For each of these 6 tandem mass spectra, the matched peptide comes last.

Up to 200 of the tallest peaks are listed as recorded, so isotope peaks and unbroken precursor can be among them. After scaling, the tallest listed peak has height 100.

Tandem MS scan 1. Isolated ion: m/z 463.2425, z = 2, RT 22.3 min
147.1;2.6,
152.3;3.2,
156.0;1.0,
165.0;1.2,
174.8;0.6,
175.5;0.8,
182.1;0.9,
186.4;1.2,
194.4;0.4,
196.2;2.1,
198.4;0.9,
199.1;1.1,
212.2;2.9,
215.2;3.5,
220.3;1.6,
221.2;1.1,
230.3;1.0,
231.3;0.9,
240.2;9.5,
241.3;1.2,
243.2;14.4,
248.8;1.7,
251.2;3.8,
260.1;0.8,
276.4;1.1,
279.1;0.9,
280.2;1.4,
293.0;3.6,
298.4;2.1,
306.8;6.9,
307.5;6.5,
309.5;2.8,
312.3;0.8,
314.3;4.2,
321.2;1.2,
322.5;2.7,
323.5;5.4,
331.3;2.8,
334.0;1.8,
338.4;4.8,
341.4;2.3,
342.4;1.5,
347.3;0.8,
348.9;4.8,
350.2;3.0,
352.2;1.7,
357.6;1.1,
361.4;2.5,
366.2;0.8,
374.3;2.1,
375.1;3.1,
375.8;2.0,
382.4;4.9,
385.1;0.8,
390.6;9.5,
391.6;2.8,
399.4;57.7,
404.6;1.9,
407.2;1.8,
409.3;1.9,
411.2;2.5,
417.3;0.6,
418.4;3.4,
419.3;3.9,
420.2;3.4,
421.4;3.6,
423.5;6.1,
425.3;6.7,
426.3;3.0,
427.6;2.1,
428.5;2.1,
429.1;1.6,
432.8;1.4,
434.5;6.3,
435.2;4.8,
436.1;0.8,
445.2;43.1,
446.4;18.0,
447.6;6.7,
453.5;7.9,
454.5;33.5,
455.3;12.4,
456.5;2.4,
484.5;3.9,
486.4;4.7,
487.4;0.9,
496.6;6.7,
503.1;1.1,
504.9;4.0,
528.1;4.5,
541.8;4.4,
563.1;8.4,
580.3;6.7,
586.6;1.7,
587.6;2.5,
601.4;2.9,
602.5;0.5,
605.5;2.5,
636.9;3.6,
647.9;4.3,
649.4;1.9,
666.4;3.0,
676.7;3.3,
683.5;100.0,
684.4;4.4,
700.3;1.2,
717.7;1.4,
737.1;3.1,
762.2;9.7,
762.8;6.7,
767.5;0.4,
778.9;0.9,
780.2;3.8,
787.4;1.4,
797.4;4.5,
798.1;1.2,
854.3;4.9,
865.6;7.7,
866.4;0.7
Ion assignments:
  147.1 y1 +K
  683.5 y5
  797.4 y6 +N
  399.4 y6^2+
  243.2 b3 +AGN
  215.2 a3
  454.5 precursor-H2O^2+
  684.4 y5 isotope
Sequence: AGNPYYLK [99%]
Chemical formula: C44H64N10O12; Measured neutral mass: 924.470 Da; Stretches of unproven order: A1-G2, P4-L7

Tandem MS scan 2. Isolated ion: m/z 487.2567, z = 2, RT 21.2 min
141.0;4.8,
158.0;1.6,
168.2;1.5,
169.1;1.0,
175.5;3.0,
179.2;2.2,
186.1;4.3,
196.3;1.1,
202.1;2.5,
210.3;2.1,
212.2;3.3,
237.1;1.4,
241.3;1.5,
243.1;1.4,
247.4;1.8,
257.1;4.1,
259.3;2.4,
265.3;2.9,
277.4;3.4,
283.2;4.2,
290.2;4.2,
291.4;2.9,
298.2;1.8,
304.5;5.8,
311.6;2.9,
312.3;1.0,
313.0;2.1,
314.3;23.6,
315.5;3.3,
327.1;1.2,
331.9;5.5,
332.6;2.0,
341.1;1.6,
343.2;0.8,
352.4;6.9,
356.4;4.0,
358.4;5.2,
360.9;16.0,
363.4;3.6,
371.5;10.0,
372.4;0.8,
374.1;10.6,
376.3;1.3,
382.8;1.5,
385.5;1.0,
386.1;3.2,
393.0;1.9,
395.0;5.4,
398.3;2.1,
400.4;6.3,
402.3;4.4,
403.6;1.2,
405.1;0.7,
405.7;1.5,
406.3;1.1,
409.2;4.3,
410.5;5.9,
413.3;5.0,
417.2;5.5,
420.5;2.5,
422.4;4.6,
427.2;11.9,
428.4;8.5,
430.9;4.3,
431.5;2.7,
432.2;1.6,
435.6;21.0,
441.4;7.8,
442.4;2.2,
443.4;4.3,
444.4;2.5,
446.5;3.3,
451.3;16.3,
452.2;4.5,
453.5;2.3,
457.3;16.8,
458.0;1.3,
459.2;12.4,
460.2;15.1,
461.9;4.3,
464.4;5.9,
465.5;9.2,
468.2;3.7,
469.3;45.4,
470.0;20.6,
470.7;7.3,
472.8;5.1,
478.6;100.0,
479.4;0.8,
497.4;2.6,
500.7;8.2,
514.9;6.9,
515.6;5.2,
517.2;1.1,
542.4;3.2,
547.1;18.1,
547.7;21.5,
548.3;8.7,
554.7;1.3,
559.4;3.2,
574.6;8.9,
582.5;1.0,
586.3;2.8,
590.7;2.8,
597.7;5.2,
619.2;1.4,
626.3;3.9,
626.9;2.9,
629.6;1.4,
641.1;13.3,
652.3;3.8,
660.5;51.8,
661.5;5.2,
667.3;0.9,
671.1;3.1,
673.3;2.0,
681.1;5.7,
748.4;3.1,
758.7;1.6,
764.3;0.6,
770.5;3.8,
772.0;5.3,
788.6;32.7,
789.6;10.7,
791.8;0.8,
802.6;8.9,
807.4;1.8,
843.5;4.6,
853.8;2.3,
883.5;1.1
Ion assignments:
  290.2 y2 +DR
  460.2 y4 +GL
  660.5 y6 +LS
  788.6 y7 +Q
  186.1 b2 +NA
  314.3 b3 +Q
  427.2 b4 +L
  770.5 y7-H2O
  409.2 b4-H2O
  497.4 b5-NH3
  478.6 precursor-H2O^2+
  661.5 y6 isotope
  789.6 y7 isotope
Sequence: NAQLSGLDR [99%]
Chemical formula: C39H68N14O15; Measured neutral mass: 972.499 Da; Stretches of unproven order: N1-A2, G6-L7, D8-R9

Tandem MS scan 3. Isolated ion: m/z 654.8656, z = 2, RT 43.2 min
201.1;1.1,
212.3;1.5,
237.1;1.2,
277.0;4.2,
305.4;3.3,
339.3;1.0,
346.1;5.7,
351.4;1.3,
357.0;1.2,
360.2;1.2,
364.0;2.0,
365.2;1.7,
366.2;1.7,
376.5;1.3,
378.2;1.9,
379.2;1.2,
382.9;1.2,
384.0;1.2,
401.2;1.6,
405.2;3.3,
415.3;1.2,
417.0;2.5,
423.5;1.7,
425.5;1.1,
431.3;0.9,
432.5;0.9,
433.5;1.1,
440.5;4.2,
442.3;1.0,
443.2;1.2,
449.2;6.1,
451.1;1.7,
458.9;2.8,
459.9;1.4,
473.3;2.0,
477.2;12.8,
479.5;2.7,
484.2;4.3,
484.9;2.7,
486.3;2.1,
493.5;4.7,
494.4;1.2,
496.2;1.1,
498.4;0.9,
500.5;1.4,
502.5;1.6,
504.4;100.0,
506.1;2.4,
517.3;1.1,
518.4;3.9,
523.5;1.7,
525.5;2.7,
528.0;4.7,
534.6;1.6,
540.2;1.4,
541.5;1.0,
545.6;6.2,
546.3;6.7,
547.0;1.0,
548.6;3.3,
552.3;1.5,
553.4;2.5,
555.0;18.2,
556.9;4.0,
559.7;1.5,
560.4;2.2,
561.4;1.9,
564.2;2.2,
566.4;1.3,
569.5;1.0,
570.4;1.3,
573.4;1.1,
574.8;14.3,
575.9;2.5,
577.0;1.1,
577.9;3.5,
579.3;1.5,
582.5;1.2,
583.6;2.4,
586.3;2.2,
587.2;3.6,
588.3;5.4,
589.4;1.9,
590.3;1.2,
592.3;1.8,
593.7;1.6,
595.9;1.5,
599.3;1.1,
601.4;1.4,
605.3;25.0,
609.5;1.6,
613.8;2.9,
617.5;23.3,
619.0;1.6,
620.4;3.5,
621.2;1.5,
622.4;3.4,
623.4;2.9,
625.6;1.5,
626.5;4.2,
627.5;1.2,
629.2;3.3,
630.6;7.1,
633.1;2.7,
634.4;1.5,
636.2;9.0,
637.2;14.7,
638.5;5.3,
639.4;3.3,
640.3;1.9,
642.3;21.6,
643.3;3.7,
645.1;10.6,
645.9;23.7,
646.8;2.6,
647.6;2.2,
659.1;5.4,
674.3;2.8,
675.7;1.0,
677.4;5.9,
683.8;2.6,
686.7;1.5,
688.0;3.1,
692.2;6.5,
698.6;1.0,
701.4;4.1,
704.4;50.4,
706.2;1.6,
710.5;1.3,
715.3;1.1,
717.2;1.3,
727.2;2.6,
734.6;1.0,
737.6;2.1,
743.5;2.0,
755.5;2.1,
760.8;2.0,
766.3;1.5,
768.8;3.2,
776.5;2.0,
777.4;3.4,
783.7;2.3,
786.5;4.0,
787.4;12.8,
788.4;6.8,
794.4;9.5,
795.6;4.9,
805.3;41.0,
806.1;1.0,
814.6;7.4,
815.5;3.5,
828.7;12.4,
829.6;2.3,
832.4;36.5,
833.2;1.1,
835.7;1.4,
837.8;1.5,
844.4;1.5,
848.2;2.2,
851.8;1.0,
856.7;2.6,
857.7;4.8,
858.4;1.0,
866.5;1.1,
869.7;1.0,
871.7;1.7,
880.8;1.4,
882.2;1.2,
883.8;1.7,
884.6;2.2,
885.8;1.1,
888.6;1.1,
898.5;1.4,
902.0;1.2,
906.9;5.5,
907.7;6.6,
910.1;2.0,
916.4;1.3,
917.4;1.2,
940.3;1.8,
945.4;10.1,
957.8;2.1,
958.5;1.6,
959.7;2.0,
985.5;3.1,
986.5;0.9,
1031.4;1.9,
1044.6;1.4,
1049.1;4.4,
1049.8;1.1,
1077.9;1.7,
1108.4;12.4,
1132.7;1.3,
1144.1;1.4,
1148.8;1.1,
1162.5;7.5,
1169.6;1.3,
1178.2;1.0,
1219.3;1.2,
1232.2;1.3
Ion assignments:
  504.4 y4
  617.5 y5 +L
  704.4 y6 +S
  832.4 y7 +Q
  945.4 y8 +L
  1108.4 y9 +Y
  555.0 y9^2+
  364.0 b3 +VTY
  477.2 b4 +L
  605.3 b5 +Q
  692.2 b6 +S
  805.3 b7 +L
  1162.5 b10 +PM(+15.99)L
  346.1 b3-H2O
  587.2 b5-H2O
  588.3 b5-NH3
  674.3 b6-H2O
  787.4 b7-H2O
  449.2 a4
  645.9 precursor-H2O^2+
  589.4 b5-NH3 isotope
  806.1 b7 isotope
  833.2 y7 isotope
Sequence: VTYLQSLPM(+15.99)LK [99%]
Chemical formula: C60H101N13O17S; Measured neutral mass: 1307.717 Da; Stretches of unproven order: V1-T2, P8-L10

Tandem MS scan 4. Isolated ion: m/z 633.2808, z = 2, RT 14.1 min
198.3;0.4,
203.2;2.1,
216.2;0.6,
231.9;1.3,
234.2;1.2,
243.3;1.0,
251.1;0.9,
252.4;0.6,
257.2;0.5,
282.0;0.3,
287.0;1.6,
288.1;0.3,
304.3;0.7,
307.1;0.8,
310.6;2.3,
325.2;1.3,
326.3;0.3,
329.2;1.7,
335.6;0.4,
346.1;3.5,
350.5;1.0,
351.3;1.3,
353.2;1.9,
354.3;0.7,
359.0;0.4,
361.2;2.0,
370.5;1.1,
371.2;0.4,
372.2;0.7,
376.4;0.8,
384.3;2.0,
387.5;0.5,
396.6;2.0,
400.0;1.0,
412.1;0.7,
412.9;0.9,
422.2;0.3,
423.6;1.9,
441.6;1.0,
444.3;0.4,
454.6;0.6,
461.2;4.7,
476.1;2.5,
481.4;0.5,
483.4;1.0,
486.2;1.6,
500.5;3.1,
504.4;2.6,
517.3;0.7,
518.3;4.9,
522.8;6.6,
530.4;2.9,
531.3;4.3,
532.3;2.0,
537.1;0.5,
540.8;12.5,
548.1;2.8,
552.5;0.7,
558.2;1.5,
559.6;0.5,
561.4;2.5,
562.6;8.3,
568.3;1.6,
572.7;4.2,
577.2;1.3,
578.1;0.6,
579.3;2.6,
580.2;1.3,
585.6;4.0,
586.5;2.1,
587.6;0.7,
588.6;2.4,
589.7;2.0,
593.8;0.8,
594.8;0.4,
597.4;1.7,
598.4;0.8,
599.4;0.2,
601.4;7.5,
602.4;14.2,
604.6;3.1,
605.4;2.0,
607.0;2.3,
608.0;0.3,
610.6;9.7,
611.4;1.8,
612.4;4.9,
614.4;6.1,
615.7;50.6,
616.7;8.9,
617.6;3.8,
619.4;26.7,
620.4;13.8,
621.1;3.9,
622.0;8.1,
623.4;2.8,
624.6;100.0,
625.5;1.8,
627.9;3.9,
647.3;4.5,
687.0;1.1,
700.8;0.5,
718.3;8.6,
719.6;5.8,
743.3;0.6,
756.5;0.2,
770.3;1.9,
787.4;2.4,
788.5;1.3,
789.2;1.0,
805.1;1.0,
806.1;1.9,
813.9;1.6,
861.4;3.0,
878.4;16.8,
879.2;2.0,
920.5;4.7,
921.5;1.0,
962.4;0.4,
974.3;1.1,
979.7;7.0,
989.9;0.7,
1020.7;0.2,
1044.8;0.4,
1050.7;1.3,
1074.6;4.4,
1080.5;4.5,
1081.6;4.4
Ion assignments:
  346.1 y3 +GNR
  461.2 y4 +D
  562.6 y5 +T
  619.4 y6 +G
  718.3 y7 +V
  878.4 y8 +C(+57.02)
  979.7 y9 +T
  1080.5 y10 +T
  540.8 y10^2+
  647.3 b6
  920.5 b9 +GTD
  601.4 y6-H2O
  602.4 y6-NH3
  861.4 y8-NH3
  530.4 b5-H2O
  531.3 b5-NH3
  787.4 b8-H2O
  1074.6 b11-NH3
  624.6 precursor-H2O^2+
  532.3 b5-NH3 isotope
  620.4 y6 isotope
  788.5 b8-H2O isotope
  921.5 b9 isotope
Sequence: ANTTC(+57.02)VGTDGNR [99%]
Chemical formula: C47H80N18O21S; Measured neutral mass: 1264.547 Da; Stretches of unproven order: A1-N2, G10-R12

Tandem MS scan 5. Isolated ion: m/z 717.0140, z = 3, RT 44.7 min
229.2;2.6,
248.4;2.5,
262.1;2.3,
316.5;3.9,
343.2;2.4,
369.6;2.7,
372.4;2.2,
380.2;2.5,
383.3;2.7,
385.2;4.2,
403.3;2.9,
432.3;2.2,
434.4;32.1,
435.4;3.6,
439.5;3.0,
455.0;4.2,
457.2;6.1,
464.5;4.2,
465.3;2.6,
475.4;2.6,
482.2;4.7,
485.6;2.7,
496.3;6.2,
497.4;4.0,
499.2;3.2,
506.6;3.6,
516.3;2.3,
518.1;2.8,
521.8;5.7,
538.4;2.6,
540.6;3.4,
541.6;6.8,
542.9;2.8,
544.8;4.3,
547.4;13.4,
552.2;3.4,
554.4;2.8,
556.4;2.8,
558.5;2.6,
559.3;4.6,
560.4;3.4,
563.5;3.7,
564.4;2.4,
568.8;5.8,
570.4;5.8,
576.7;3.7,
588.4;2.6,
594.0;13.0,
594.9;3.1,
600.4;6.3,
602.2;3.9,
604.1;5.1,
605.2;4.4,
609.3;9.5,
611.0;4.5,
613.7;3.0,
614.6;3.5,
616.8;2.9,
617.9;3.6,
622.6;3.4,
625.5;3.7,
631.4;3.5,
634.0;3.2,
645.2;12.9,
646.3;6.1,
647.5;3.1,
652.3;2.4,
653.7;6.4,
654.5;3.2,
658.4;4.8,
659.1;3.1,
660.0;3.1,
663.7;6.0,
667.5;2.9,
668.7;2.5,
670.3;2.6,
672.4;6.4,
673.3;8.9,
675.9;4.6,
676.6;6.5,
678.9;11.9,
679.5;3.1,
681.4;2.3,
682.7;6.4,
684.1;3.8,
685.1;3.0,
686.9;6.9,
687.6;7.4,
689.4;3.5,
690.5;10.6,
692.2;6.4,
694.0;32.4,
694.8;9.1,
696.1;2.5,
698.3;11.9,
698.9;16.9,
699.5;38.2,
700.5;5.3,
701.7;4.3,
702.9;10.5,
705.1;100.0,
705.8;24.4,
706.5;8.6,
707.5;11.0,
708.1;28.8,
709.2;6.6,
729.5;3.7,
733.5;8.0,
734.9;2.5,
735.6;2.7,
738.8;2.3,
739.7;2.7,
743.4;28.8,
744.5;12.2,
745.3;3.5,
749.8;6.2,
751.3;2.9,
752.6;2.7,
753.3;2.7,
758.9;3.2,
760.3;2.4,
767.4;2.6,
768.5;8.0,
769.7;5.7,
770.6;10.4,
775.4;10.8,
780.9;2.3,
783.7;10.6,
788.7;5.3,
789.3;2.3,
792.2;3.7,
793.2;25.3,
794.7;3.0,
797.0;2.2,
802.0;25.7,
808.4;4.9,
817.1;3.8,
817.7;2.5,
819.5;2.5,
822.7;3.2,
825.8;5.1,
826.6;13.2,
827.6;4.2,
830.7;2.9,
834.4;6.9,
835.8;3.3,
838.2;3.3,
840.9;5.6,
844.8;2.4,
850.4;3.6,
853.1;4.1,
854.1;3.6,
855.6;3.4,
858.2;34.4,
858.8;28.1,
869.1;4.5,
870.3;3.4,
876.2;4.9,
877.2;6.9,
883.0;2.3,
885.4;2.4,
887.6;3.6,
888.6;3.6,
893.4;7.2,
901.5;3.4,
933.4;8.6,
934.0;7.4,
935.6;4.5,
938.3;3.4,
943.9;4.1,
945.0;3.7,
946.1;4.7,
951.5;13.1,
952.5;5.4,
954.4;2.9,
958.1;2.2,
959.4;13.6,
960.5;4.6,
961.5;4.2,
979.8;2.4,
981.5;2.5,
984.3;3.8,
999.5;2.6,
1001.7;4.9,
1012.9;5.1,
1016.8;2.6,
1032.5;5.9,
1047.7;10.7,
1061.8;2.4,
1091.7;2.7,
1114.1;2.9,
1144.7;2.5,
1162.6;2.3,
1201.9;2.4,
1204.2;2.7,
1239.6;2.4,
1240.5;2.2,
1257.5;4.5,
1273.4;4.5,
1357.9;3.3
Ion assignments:
  434.4 y3 +WTK
  547.4 y4 +I
  775.4 y6 +EV
  888.6 y7 +L
  802.0 b16^2+
  858.2 b17^2+ +I
  951.5 b18^2+ +W
  594.0 b12-H2O^2+
  678.9 b14-H2O^2+
  743.4 b15-H2O^2+
  435.4 y3 isotope
Sequence: VNNGNGPDTM(+15.99)TSGLEVIWTK [90%]
Chemical formula: C91H145N25O33S; Measured neutral mass: 2148.020 Da; Stretches of unproven order: V1-G13, E15-V16, T19-K20

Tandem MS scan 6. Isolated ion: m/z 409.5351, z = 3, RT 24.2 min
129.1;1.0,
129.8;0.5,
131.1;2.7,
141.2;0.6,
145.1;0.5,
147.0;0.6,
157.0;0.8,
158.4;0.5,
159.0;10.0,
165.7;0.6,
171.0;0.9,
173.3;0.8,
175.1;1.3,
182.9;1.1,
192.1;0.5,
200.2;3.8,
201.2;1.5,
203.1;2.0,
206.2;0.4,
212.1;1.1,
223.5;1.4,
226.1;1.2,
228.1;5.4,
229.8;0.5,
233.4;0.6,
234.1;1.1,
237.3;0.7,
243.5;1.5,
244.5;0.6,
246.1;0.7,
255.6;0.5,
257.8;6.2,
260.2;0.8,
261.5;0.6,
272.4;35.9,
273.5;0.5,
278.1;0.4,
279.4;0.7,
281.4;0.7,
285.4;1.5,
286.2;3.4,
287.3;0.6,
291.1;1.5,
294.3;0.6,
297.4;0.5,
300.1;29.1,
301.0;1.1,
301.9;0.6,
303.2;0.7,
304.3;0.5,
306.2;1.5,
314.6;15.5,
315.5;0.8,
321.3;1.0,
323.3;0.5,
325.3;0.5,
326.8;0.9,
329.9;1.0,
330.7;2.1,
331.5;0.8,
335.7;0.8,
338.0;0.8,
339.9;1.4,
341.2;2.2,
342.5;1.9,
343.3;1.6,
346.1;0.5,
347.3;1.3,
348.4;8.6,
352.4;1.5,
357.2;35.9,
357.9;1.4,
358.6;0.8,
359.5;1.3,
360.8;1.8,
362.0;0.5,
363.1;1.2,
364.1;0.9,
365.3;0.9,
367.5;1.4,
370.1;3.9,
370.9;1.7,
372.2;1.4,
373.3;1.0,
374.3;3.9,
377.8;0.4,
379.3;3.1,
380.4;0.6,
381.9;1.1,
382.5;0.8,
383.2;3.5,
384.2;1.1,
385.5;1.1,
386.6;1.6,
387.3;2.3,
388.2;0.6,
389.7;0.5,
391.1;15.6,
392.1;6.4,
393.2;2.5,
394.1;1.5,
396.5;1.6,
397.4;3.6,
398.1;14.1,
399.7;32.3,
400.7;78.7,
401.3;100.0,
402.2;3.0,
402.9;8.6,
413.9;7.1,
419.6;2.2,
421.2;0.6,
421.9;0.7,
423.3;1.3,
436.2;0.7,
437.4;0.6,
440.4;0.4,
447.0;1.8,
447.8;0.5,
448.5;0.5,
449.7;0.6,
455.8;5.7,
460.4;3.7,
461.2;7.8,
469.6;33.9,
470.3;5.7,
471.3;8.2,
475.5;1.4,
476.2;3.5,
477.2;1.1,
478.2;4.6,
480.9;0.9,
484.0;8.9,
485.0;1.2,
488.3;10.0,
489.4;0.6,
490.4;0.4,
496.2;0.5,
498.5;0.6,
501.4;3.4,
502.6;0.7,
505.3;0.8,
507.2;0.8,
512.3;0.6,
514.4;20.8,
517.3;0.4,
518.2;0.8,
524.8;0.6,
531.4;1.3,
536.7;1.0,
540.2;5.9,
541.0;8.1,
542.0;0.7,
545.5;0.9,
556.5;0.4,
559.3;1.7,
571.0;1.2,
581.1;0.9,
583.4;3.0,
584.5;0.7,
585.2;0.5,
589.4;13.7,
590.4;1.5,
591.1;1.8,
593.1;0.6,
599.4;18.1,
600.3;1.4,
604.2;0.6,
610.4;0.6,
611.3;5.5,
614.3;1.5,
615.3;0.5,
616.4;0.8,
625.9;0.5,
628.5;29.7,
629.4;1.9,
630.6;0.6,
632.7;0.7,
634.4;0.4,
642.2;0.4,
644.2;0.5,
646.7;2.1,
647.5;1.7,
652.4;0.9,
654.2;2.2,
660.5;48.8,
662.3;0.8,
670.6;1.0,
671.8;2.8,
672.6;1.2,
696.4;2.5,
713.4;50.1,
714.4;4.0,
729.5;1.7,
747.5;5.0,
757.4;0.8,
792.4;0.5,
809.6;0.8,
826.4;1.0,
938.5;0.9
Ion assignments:
  272.4 y2 +PR
  401.3 y3 +E
  514.4 y4 +I
  628.5 y5 +N
  314.6 y5^2+
  471.3 b4
  599.4 b5 +Q
  300.1 b5^2+
  713.4 b6 +N
  357.2 b6^2+
  413.9 b7^2+ +I
  478.2 b8^2+ +E
  348.4 b6-H2O^2+
  469.6 b8-H2O^2+
  402.2 y3 isotope
  600.3 b5 isotope
  629.4 y5 isotope
  714.4 b6 isotope
Sequence: HFDAQNIEPR [99%]
Chemical formula: C53H79N17O17; Measured neutral mass: 1225.583 Da; Stretches of unproven order: H1-A4, P9-R10

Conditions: Taxon: Verticillium longisporum. Experimental condition: strain: Vl43; material: culture supernatant (exoproteome); medium: simulated xylem medium; time: 4 days in test medium after 4 days pre-culture. Digest: trypsin. Spectra were acquired by CID fragmentation; the instrument was LTQ Orbitrap Velos. Fragment m/z values are accurate only to about 0.5.